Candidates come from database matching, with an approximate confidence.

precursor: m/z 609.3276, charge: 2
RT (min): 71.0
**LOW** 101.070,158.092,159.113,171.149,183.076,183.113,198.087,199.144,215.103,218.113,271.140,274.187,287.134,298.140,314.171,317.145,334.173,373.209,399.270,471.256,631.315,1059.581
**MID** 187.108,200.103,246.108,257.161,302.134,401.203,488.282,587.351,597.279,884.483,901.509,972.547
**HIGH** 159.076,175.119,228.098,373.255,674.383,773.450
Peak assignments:
- y1 +R, 175.119
- y2 +V, 274.187
- y3 +V, 373.255
- y4 +D, 488.282
- y5 +V, 587.351
- y6 +S, 674.383
- y7 +V, 773.450
- y8 +Q, 901.509
- y9 +A, 972.547
- y10 +S, 1059.581
- b2 +TG, 159.076
- b3 +S, 246.108
- b4 +A, 317.145
- y1-NH3, 158.092
- y2-NH3, 257.161
- y4-NH3, 471.256
- y8-NH3, 884.483
- b3-H2O, 228.098
- a3, 218.113
- int VS-CO, 159.113
- int VV-CO, 171.149
- int VS, 187.108
- int VV, 199.144
- int AQ, 200.103
- int VD, 215.103
- int SAQ, 287.134
- int SVD, 302.134
- int VDV, 314.171
- int VSVD, 401.203
- immonium Q, 101.070
Call: TGSAQVSVDVVR (99%)
PTMs: none
Molecular formula: C50H88N16O19
Theoretical neutral mass: 1216.6412 Da
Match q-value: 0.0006
Measured neutral mass: 1216.641 Da
Order taken from the database: T1-G2

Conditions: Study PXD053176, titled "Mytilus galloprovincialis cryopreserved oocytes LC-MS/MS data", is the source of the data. Organism: Mytilus galloprovincialis. Sample conditions: material: oocytes; multiplexed conditions: seawater control, DMSO 1.5 M, ethylene glycol 1.5 M, each cryoprotectant with flash freezing or monitored slow freezing; fraction: 1. The digesting enzyme was trypsin. Instrument used: LTQ Orbitrap Elite.